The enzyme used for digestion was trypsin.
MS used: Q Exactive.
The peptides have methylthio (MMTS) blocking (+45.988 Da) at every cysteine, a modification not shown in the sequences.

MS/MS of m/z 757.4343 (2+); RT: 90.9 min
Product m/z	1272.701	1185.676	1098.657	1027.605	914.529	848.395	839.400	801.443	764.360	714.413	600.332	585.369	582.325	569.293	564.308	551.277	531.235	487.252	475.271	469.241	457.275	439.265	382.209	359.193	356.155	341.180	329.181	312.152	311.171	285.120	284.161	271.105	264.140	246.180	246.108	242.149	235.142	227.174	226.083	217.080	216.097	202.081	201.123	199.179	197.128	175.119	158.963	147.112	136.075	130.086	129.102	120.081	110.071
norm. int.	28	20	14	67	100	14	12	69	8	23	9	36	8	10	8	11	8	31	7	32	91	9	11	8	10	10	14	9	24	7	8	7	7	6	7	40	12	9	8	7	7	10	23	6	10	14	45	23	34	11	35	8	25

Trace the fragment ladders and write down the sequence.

The precursor is at m/z 757.4343, its charge is 2+, and its neutral mass is 1512.854 Da.

y ladder from the C-terminus, baseline water + proton = 19.018:
y1 147.112: +128.094 = K
y2 246.180: +99.068 = V
y4 457.275: +211.095 = a gap that may be N + P (this step gives no order)
y5 585.369: +128.094 = K
y6 714.413: +129.044 = E
y7 801.443: +87.030 = S
y8 914.529: +113.086 = L/I
y9 1027.605: +113.076 = L/I
y10 1098.657: +71.052 = A
y11 1185.676: +87.019 = S
y12 1272.701: +87.025 = S
End of the y ladder to MH+: 241.16 = a gap that may be K + L/I, or L/I + Q (this step gives no order)

b ladder as read from the N-terminus, with a proton (1.007) as the base:
b(n) 242.149: +241.142 = a gap that may be L/I + Q (this step gives no order)
b(n) 329.181: +87.032 = S
b(n) 487.252: +158.071 = a gap that may be A + S, or G + T (this step gives no order)
b(n) 600.332: +113.080 = L/I

That gives (241.142 Da)SSALLSEK(211.095 Da)VK; these steps do not settle the rest. L stands for leucine or isoleucine, which have the same mass.

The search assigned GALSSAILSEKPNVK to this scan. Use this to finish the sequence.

Gap 241.142 -> GAL (241.143)
Gap 211.095 -> PN (211.096)
Total: 1512.851 Da calculated, 1512.854 Da from the precursor.

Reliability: 99%
Peak annotations: 129.102: y1-H2O | 130.086: y1-NH3 | 147.112: y1 | 199.179: int. IL-CO | 201.123: int. LS | 217.080: int. SE | 227.174: int. IL | 242.149: b3 | 246.108: int. SSA | 246.180: y2 | 311.171: b4-H2O | 329.181: b4 | 359.193: int. ALSS | 439.265: y4-H2O | 457.275: y4 | 469.241: b6-H2O | 487.252: b6 | 582.325: b7-H2O | 585.369: y5 | 600.332: b7 | 714.413: y6 | 801.443: y7 | 914.529: y8 | 1027.605: y9 | 1098.657: y10 | 1185.676: y11 | 1272.701: y12